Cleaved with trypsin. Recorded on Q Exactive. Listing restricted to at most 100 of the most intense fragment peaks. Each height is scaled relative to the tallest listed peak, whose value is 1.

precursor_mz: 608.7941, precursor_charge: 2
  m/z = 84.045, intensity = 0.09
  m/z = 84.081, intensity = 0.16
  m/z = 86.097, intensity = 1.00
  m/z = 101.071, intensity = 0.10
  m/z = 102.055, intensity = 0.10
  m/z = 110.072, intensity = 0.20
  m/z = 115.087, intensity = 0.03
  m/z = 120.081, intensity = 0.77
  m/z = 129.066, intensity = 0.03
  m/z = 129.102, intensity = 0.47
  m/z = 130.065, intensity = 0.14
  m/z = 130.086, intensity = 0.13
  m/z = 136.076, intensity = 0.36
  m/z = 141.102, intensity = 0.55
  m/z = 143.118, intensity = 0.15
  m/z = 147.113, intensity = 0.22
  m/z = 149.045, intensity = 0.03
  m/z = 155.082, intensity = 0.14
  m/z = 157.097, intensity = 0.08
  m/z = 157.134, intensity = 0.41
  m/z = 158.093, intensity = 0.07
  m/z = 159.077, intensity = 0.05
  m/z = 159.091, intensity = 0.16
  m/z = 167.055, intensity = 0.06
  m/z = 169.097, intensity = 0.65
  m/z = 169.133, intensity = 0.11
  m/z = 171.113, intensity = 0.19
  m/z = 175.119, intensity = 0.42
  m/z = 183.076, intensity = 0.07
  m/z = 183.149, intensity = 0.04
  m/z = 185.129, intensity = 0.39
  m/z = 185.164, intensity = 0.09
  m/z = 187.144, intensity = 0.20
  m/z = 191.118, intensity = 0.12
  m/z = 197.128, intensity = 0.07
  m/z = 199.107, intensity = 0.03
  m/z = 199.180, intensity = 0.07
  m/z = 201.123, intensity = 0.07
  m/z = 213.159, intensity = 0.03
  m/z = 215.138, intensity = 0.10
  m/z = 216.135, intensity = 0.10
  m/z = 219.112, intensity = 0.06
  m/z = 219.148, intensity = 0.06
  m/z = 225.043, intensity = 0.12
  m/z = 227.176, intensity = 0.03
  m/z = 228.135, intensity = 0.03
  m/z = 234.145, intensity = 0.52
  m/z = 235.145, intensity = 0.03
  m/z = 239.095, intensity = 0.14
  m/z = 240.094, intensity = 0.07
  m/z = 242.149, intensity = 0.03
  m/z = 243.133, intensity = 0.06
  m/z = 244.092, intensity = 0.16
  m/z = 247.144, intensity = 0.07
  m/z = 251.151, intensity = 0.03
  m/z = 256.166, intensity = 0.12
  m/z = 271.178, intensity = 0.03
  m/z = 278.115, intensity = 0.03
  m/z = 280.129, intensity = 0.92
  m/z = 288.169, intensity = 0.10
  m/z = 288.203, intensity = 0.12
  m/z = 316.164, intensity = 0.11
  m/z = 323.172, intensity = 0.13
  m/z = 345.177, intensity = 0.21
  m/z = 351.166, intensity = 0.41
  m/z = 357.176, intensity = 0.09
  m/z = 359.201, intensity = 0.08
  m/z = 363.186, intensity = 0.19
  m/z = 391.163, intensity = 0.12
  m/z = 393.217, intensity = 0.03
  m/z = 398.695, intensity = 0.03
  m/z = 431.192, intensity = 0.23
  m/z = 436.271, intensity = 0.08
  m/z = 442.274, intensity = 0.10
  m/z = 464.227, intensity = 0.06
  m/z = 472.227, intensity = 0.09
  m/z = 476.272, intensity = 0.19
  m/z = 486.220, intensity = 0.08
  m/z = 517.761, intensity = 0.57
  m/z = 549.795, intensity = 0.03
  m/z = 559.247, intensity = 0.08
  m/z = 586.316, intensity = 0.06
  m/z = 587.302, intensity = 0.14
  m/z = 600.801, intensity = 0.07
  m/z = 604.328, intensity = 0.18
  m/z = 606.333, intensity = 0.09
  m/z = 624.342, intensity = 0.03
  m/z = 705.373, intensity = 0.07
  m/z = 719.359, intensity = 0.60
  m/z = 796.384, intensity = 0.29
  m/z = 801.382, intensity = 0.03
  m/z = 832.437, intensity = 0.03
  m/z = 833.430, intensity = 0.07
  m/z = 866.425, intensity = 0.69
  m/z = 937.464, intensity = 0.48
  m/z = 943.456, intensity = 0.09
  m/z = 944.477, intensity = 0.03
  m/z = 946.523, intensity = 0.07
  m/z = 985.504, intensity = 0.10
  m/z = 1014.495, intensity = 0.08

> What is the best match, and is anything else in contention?
[Gln->pyro-Glu]-QAPAFDQLESK (0.99)

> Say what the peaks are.
147.11 -> y1 | 234.15 -> y2 | 363.19 -> y3 | 476.27 -> y4 | 604.33 -> y5 | 719.36 -> y6 | 866.43 -> y7 | 937.46 -> y8 | 517.76 -> y9++ | 183.08 -> b2 | 280.13 -> b3 | 351.17 -> b4 | 129.10 -> y1-H2O | 130.09 -> y1-NH3 | 216.14 -> y2-H2O | 345.18 -> y3-H2O | 586.32 -> y5-H2O | 587.30 -> y5-NH3 | 84.05 -> a1 | 155.08 -> a2 | 323.17 -> a4 | 141.10 -> int AP-CO | 169.10 -> int AP | 191.12 -> int AF-CO | 215.14 -> int LE-CO | 219.11 -> int AF | 242.15 -> int QL | 243.13 -> int LE | 244.09 -> int DQ | 316.16 -> int PAF | 357.18 -> int DQL | 391.16 -> int FDQ | 431.19 -> int PAFD | 486.22 -> int DQLE | 559.25 -> int PAFDQ | 84.08 -> Imm-K-NH3 | 86.10 -> Imm-L/I | 101.07 -> Imm-Q | 102.06 -> Imm-E | 120.08 -> Imm-F